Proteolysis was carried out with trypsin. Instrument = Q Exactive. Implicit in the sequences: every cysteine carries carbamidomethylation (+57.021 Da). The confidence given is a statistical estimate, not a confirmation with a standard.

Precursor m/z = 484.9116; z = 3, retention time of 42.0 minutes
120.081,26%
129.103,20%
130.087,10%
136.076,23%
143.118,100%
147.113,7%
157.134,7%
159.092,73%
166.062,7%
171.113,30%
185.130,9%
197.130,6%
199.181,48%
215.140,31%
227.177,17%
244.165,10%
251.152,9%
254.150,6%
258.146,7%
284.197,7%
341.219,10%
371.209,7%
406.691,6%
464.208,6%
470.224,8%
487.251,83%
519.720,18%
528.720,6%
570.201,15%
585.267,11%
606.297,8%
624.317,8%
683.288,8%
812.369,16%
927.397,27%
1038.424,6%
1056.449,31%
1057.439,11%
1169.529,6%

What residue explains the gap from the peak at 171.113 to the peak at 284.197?
Observed 113.084, residue mass 113.084, matched to leucine or isoleucine (L/I).

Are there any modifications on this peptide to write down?
No.

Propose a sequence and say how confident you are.
* GLLLEDGMHPNEK, 0.99

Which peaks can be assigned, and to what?
143.118 (a2), 487.251 (y4), 199.181 (int. LL-CO), 1056.449 (y9), 171.113 (b2), 927.397 (y8), 129.103 (y1-H2O), 519.720 (y9-H2O^2), 227.177 (int. LL), 812.369 (y7), 585.267 (y10^2), 130.087 (y1-NH3), 606.297 (y5-H2O), 470.224 (y4-NH3), 624.317 (y5), 258.146 (y2-H2O), 147.113 (y1), 284.197 (b3), 406.691 (y7^2), 1038.424 (y9-H2O), 464.208 (y8^2), 528.720 (y9^2), 1169.529 (y10)

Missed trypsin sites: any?
Count: 0.